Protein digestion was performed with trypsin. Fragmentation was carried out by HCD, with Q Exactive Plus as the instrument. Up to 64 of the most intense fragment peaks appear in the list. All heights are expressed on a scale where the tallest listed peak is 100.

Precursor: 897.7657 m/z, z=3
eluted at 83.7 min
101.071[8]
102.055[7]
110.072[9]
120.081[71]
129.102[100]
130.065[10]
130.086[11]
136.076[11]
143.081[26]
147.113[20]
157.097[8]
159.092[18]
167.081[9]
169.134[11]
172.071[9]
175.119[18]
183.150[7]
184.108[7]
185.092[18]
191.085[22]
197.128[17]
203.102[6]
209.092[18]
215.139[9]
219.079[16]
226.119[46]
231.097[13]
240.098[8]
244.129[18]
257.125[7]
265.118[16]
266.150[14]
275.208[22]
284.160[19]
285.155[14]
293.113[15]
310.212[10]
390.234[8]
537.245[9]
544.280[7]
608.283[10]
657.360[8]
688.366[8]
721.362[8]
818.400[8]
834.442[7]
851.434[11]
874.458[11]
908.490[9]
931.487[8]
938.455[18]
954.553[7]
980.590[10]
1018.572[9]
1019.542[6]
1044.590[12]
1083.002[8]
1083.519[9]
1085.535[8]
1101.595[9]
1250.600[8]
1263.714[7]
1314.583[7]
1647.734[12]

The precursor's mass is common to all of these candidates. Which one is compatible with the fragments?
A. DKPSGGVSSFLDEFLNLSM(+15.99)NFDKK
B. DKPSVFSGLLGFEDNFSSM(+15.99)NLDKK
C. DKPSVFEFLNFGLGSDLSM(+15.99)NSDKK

(B)

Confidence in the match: very likely
Labelled peaks:
- 102.055: imm(E)
- 120.081: imm(F)
- 129.102: y1-H2O
- 130.086: y1-NH3
- 147.113: y1
- 226.119: b2-H2O
- 244.129: b2
- 266.150: int. PSV-H2O
- 275.208: y2
- 284.160: int. PSV
- 390.234: y3
- 818.400: b8
- 851.434: y7
- 874.458: y8-CH4SO
- 931.487: b9
- 938.455: y8
- 1044.590: b10
- 1083.002: y19²⁺
- 1085.535: y9
- 1101.595: b11
- 1250.600: y11-CH4SO
- 1314.583: y11
- 1647.734: y14